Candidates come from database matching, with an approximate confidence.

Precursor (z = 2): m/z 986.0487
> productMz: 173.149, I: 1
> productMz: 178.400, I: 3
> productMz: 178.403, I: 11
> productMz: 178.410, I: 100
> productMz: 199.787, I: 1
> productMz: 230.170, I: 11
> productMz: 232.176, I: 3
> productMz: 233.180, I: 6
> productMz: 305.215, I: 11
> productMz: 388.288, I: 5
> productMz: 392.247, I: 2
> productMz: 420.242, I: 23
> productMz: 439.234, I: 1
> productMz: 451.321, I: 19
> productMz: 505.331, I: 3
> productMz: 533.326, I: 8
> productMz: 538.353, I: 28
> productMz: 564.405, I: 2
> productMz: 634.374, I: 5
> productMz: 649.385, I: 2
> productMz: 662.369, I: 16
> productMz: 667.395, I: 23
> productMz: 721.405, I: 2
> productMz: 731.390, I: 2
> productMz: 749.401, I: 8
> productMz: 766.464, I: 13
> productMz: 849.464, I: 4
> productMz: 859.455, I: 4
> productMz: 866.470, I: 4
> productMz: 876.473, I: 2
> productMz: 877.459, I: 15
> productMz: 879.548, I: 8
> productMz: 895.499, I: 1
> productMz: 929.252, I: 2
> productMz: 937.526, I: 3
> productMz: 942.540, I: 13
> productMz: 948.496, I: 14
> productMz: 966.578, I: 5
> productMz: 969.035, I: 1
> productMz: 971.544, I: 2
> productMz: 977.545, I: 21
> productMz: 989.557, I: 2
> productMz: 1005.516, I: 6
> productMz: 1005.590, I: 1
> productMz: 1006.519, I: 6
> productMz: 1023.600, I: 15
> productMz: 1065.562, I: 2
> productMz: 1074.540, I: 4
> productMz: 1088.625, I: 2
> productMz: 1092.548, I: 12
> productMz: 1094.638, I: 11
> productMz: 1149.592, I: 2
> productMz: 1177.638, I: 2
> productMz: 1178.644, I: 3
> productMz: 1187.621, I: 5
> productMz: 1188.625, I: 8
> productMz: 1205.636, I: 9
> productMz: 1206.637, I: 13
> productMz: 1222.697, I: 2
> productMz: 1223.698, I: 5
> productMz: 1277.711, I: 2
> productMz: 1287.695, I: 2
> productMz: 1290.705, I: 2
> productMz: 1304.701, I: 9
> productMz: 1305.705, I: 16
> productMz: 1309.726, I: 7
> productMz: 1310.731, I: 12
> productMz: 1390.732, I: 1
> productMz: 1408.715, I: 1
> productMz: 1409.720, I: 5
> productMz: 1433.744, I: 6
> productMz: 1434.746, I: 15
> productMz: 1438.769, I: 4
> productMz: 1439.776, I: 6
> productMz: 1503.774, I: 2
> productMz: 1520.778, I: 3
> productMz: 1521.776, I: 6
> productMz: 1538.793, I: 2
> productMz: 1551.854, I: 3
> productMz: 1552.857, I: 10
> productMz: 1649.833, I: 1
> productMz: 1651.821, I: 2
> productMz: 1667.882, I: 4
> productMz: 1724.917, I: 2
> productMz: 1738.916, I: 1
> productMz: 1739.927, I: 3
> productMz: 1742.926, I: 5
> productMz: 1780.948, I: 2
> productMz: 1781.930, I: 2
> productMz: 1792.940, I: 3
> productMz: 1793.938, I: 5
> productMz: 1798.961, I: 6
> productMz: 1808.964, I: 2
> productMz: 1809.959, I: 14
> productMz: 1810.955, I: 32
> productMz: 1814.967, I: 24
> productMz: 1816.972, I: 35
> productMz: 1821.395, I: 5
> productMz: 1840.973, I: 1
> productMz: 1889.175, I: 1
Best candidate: [+304.2071]-DLESQAGSLVESK[+304.2071]
Probability correct: 99%
PTMs: a TMTpro tag on the N-terminus and a TMTpro tag on K13; Monoisotopic mass: 1970.0817 Da; Precursor mass error: +0.6 ppm; Explained intensity: 43%; Cleavages seen: 12 of 12; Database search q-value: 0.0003; Protein match: Rab11 family-interacting protein 1 (RAB11FIP1, Q6WKZ4); Observed mass: 1970.083 Da; Residues whose order the peaks leave open: none
Annotated peaks: whole tag = 305.215; a1 = 392.247; b1 = 420.242; y1 = 451.321; a2 = 505.331; b2 = 533.326; y2 = 538.353; a3 = 634.374; y3-H2O = 649.385; b3 = 662.369; y3 = 667.395; a4 = 721.405; b4-H2O = 731.390; b4 = 749.401; y4 = 766.464; a5 = 849.464; b5-H2O = 859.455; b5 = 877.459; y5 = 879.548; b6 = 948.496; y6 = 966.578; b7 = 1005.516; y7-H2O = 1005.590; b7 M+1 = 1006.519; y7 = 1023.600; b8-H2O = 1074.540; b8 = 1092.548; y8 = 1094.638; a9 = 1177.638; a9 M+1 = 1178.644; b9-H2O = 1187.621; b9 = 1205.636; b9 M+1 = 1206.637; y9 = 1222.697; b10 = 1304.701; y10 = 1309.726; b11 = 1433.744; y11 = 1438.769; y11 M+1 = 1439.776; b12 = 1520.778; y12 = 1551.854

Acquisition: Taxon: Homo sapiens. Sample conditions: strain: HCT116; material: cell lysate; extract: soluble fraction after 48-58 °C heat gradient; multiplexed treatments: water control, O-acetyl-ADP-ribose, ADP-ribose, nicotinamide, NAD, AMP (1 mM each). The proteins were cleaved with trypsin. Instrument = Orbitrap Fusion Lumos; fragmentation = HCD.